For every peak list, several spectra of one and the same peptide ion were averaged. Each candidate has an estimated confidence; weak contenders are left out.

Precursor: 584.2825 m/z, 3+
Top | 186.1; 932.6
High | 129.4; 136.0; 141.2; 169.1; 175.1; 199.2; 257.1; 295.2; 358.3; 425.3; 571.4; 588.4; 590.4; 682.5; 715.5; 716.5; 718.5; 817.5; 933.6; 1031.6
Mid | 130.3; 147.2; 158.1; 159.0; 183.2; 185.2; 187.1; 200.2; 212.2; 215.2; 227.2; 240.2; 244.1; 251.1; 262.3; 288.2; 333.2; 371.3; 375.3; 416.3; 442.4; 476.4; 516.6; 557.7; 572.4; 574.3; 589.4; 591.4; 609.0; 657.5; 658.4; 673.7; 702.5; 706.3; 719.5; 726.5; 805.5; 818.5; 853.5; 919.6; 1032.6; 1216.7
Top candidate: ANAMFGQVDTQYHLR (0.99)
Mods: none; Formula: C76H115N23O23S; Share of listed intensity explained: 47%; Cleavages seen: 12 of 14; Order not fixed by the main ion series: A1-N2, G6-Q7
Interpreted peaks:
mz,ion
175.1,y1
288.2,y2
425.3,y3
588.4,y4
716.5,y5
817.5,y6
932.6,y7
1031.6,y8
516.6,y8^2
1216.7,y10
609.0,y10^2
682.5,y11^2
186.1,b2
257.1,b3
169.1,b2-17
574.3,b6-18
158.1,a2 or y1-17
136.0,immonium Y
589.4,y4+i
818.5,y6+i
933.6,y7+i
1032.6,y8+i

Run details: Organism of origin: Zea mays. Fragmentation | HCD. Fragment m/z values are accurate only to about 0.5.